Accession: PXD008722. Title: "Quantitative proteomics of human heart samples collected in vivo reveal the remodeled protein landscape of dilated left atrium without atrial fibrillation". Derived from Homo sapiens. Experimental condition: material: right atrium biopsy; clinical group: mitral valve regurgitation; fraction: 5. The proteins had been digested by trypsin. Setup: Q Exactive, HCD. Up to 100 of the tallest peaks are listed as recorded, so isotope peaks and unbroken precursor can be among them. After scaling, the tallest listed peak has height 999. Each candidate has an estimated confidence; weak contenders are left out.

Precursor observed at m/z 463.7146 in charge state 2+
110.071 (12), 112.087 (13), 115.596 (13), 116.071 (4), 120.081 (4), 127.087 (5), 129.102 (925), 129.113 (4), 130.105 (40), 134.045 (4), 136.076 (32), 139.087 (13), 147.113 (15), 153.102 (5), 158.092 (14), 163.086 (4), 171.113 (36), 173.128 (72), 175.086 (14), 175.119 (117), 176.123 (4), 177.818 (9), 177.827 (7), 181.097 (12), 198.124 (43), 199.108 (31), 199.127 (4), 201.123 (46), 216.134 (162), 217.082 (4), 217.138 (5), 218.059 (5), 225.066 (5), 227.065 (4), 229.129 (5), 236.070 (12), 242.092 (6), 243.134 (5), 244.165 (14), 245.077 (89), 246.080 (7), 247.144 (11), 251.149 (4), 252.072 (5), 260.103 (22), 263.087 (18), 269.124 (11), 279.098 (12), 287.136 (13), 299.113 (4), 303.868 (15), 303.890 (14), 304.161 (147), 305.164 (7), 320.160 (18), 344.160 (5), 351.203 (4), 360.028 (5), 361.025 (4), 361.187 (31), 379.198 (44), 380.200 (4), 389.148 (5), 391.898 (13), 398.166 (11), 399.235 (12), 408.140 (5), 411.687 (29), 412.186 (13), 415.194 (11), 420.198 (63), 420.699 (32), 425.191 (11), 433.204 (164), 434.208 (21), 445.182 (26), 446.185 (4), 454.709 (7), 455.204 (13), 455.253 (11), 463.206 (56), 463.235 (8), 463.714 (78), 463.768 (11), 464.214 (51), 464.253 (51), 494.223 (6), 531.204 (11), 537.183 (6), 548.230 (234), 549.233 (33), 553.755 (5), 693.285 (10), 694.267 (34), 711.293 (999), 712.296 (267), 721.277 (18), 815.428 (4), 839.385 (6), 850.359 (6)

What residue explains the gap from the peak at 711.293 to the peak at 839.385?
Subtraction gives 128.092, which matches the residue mass of lysine (K) (128.095).

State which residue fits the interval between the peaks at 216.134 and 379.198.
The two peaks differ by 163.064; this matches tyrosine (Y), residue mass 163.063.

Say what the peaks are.
175.119 (y1+ +R) | 304.161 (y2+ +E) | 433.204 (y3+ +E) | 548.230 (y4+ +D) | 711.293 (y5+ +Y) | 839.385 (y6+ +K) | 420.198 (y6++) | 216.134 (b2+ +SK) | 379.198 (b3+ +Y) | 494.223 (b4+ +D) | 158.092 (y1-NH3+) | 287.136 (y2-NH3+) | 415.194 (y3-H2O+) | 531.204 (y4-NH3+) | 693.285 (y5-H2O+) | 694.267 (y5-NH3+) | 411.687 (y6-NH3++) | 198.124 (b2-H2O+) | 199.108 (b2-NH3+) | 361.187 (b3-H2O+) | 351.203 (a3+) | 454.709 (p-H2O++) | 455.204 (p-NH3++) | 463.714 (p++) | 217.082 (DE-CO internal) | 227.065 (DE-H2O internal) | 245.077 (DE internal) | 279.098 (YD internal) | 408.140 (YDE internal) | 537.183 (YDEE internal) | 112.087 (Imm-R-NH3) | 129.113 (Imm-R) | 136.076 (Imm-Y) | 176.123 (y1+ isotope) | 199.127 (b2-H2O+ isotope) | 217.138 (b2+ isotope) | 246.080 (DE internal isotope) | 305.164 (y2+ isotope) | 380.200 (b3+ isotope) | 412.186 (y6-NH3++ isotope) | 420.699 (y6++ isotope) | 434.208 (y3+ isotope) | 464.214 (p++ isotope) | 549.233 (y4+ isotope) | 712.296 (y5+ isotope)

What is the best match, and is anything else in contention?
SKYDEER
Match probability: 99%

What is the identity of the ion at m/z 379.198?
The ion b3+ accounts for m/z 379.198: the first 3 residues (SKY), charge 1+.